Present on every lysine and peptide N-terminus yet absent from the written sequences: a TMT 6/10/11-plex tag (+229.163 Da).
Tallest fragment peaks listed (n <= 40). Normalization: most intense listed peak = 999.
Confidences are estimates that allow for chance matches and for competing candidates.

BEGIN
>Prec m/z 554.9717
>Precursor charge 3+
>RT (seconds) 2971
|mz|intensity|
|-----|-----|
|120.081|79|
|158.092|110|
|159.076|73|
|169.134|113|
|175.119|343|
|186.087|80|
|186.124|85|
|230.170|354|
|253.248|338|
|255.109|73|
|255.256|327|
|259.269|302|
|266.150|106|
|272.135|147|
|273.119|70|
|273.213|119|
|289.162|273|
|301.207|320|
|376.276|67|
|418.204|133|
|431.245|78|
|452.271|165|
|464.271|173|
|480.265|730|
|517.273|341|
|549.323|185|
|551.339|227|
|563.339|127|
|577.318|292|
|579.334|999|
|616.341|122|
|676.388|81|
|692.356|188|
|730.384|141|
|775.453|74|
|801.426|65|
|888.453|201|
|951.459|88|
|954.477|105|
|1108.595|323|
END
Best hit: AYVP[Oxidation]VSANVVENR - uncertain
Observed mass: 1661.893 Da
Ions assigned:
158.09: y1-NH3
175.12: y1
230.17: whole tag
255.11: internal SAN-H2O
272.14: y2-NH3
273.12: internal SAN
273.21: a1
289.16: y2
301.21: b1
418.20: y3
464.27: b2
517.27: y4
563.34: b3
616.34: y5
676.39: b4
730.38: y6
775.45: b5
801.43: y7
888.45: y8

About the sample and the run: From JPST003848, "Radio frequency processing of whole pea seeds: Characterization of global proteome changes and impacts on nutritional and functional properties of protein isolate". Organism: Lathyrus oleraceus subsp. oleraceus. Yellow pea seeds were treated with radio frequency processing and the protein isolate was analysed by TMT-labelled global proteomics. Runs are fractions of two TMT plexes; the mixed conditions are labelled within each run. Sample conditions: material: seed protein isolate. Protein cleavage by trypsin. MS used: Q Exactive.